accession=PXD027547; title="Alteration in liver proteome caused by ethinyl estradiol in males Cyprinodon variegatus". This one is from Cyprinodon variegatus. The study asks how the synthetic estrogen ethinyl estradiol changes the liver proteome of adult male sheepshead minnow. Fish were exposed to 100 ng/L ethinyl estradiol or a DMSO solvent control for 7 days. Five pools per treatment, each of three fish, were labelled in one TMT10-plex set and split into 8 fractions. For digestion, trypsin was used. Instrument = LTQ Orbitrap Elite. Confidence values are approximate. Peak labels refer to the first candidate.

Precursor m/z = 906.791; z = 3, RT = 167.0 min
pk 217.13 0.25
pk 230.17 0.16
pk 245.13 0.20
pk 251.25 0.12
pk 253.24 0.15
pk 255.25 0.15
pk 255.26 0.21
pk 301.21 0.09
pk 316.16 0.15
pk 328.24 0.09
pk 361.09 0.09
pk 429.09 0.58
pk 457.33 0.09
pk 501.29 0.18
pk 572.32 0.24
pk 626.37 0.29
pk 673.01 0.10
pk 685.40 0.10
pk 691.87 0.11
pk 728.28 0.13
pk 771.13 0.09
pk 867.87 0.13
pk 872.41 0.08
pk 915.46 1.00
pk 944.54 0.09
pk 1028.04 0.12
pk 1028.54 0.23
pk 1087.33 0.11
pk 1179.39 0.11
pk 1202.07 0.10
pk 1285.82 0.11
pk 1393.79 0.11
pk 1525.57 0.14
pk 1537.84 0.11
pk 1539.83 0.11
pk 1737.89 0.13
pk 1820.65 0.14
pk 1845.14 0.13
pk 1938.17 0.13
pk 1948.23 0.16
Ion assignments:
ion	m/z
y3	626.37
b1	301.21
b3	501.29
b4	572.32
b5	685.40
b7	915.46
b8	1028.54
int(PFA)	316.16
intact tag	230.17
Proposed sequence: [TMT6plex]-AAEAIDDIPFAMTSSDDIYSK[TMT6plex]
Match confidence: strong, 90%
Modified residues: a TMT 6/10/11-plex tag on the N-terminus and a TMT 6/10/11-plex tag on K21
Molecular formula: C114[13C]8H190N24[15N]2O41S
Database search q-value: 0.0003
Protein: Protein disulfide-isomerase (A0A3Q2CL87)
Organism: Cyprinodon variegatus
Precursor neutral mass: 2717.351 Da
Order not fixed by the main ion series: A2-E3, P9-I18, Y19-K21